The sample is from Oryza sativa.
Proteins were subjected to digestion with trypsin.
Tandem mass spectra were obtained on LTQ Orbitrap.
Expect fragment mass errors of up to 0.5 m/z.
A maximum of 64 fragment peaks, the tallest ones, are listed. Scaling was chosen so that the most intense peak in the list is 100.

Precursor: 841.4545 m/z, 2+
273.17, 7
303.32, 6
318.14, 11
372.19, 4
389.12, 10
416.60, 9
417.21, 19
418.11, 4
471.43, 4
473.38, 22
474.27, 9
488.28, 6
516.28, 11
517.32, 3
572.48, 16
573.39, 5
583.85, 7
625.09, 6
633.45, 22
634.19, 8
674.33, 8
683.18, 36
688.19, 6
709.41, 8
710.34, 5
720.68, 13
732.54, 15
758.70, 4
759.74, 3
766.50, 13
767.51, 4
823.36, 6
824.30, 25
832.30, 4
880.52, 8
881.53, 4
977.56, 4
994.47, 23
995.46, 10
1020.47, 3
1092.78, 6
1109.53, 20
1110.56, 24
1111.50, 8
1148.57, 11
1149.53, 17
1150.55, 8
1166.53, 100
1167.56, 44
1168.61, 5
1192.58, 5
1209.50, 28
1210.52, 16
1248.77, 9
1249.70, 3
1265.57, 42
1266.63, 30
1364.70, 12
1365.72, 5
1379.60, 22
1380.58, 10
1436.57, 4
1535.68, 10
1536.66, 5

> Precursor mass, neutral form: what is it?
1680.894 Da, from (m/z − 1.00728) × 2.

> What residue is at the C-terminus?
Lysine, i.e. K.

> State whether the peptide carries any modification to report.
Negative.

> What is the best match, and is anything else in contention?
AFVVVGDNNGHVGLGVK
Probability correct: 99%
Alternatives: none found

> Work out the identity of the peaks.
y3+ 303.32
y5+ 473.38
y6+ 572.48
y7+ 709.41
y8+ 766.50
y9+ 880.52
y10+ 994.47
y11+ 1109.53
y12+ 1166.53
y12++ 583.85
y13+ 1265.57
y13++ 633.45
y14+ 1364.70
y14++ 683.18
y15++ 732.54
b3+ 318.14
b4+ 417.21
b5+ 516.28
b7+ 688.19
b11+ 1110.56
b12+ 1209.50
b13+ 1266.63
b14+ 1379.60
b15+ 1436.57
b16+ 1535.68
y10-NH3+ 977.56
y12-H2O+ 1148.57
y12-NH3+ 1149.53
b12-NH3+ 1192.58
a5+ 488.28
b4+ 13C 418.11
y5+ 13C 474.27
b5+ 13C 517.32
y7+ 13C 710.34
y8+ 13C 767.51
y9+ 13C 881.53
y10+ 13C 995.46
b11+ 13C 1111.50
y12-NH3+ 13C 1150.55
y12+ 13C 1167.56
b12+ 13C 1210.52
y14+ 13C 1365.72
b14+ 13C 1380.58
b16+ 13C 1536.66